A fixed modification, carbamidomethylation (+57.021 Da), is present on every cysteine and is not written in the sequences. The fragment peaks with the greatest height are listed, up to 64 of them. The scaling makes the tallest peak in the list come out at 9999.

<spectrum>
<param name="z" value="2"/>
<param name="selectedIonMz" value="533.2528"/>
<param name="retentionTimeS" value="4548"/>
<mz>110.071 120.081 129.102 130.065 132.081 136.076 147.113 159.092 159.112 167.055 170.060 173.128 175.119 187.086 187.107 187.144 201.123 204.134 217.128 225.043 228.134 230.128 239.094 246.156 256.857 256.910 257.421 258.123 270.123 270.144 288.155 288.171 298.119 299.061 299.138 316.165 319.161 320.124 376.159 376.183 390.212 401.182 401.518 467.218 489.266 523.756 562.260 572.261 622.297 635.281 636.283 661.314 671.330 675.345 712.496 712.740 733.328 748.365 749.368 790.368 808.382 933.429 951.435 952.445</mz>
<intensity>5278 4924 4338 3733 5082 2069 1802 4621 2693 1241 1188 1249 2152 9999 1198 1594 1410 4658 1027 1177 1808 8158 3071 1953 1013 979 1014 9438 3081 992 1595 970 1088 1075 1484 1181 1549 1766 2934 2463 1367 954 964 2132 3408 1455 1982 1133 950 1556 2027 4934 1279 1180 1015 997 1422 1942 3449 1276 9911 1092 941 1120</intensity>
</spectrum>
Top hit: AWFGDLGDGK
Confidence: 99%
Formula: C49H68N12O15
Explained intensity: 41%
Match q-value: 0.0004
Taxon: Phaffia rhodozyma
Identified fragments:
- 808.382: y8
- 258.123: b2
- 230.128: a2
- 661.314: y7
- 120.081: Imm-F
- 204.134: y2
- 159.092: Imm-W
- 129.102: y1-H2O
- 489.266: y5
- 376.183: y4
- 147.113: y1
- 320.124: internal FGD
- 319.161: y3
- 790.368: y8-H2O
- 187.107: y2-NH3
Further peaks fit a co-eluting peptide: INYLGDWGK (2+, m/z 533.27): b2 228.134, y3 390.212, y5 562.260, y6 675.345, y8 952.445

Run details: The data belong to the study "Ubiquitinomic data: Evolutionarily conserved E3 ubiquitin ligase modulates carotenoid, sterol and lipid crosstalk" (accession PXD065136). The material is from Phaffia rhodozyma. Protein digestion was performed with trypsin. Which instrument and fragmentation? Q Exactive HF-X and HCD.